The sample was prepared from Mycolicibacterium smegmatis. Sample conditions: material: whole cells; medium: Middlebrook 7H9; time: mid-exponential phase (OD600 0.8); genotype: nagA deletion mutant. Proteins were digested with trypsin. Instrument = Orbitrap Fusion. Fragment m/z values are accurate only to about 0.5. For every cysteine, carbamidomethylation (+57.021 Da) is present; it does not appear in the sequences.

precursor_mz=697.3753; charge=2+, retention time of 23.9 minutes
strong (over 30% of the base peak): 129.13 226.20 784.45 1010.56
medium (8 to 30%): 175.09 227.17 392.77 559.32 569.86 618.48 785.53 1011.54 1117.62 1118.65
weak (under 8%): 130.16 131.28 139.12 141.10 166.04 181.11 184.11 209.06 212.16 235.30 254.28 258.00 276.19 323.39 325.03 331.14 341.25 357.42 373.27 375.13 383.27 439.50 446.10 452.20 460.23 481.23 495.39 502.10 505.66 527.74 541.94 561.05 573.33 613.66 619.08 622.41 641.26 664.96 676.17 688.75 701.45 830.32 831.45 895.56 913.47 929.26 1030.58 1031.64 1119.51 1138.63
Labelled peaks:
- 175.09: y1
- 559.32: y5
- 784.45: y8
- 392.77: y8^2
- 913.47: y9
- 1010.56: y10
- 1138.63: y11
- 569.86: y11^2
- 618.48: y12^2
- 481.23: b5
- 331.14: y3-H2O
- 895.56: y9-H2O
- 141.10: b2-H2O
- 785.53: y8 iso1
- 1011.54: y10 iso1
Peptide matches:
  SAPKPEPGAPLSSR (prob. 0.99)
Mods: none
Chemical formula: C60H100N18O20
Precursor mass error: -0.1 ppm
Backbone bonds with an ion: 7 of 13
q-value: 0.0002
Species: Mycolicibacterium smegmatis
Residues the ladder does not order: S1-A2, P7-A9, P10-S13